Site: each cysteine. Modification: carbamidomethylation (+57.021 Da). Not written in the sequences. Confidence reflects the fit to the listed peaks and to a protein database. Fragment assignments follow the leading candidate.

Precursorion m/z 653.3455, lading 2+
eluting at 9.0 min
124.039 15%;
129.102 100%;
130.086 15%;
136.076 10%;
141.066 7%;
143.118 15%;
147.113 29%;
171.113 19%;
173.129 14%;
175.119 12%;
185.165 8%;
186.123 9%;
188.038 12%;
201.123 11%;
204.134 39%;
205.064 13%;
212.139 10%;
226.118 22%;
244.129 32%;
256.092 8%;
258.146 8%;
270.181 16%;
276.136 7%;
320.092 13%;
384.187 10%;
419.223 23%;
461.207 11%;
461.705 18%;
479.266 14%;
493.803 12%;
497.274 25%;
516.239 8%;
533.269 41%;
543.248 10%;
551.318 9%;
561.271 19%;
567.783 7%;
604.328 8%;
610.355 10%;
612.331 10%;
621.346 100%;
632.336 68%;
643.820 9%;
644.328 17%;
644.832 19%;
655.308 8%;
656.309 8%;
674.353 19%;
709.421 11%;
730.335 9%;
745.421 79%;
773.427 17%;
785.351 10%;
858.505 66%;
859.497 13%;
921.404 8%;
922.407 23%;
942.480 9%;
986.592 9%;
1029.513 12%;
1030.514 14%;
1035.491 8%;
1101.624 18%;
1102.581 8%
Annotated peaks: 147.113 (y_1+ +K); 204.134 (y_2+ +G); 419.223 (y_4+ +SQ); 533.269 (y_5+ +N); 632.336 (y_6+ +V); 745.421 (y_7+ +I); 858.505 (y_8+ +L); 986.592 (y_9+ +K); 493.803 (y_9++); 1101.624 (y_10+ +D); 551.318 (y_10++); 205.064 (b_2+ +GM[+15.9949]); 320.092 (b_3+ +D); 561.271 (b_5+ +KL); 674.353 (b_6+ +I); 773.427 (b_7+ +V); 129.102 (y_1-H2O+); 130.086 (y_1-NH3+); 186.123 (y_2-H2O+); 516.239 (y_5-NH3+); 141.066 (b_2-CH4SO+); 256.092 (b_3-CH4SO+); 384.187 (b_4-CH4SO+); 497.274 (b_5-CH4SO+); 610.355 (b_6-CH4SO+); 709.421 (b_7-CH4SO+); 621.346 (prec-CH4SO++); 644.832 (prec-NH3++); 244.129 (int DK)
Ranked matches:
1. GM[+15.9949]DKLIVNSQGK: 0.99
Calculated monoisotopic mass: 1304.6758 Da
Share of listed intensity explained: 67%
Backbone bonds with an ion: 9 of 11
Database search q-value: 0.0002
Residues the ladder does not order: G1-M2, S9-Q10

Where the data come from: Peptides were produced with trypsin as the protease. Fragmentation = HCD.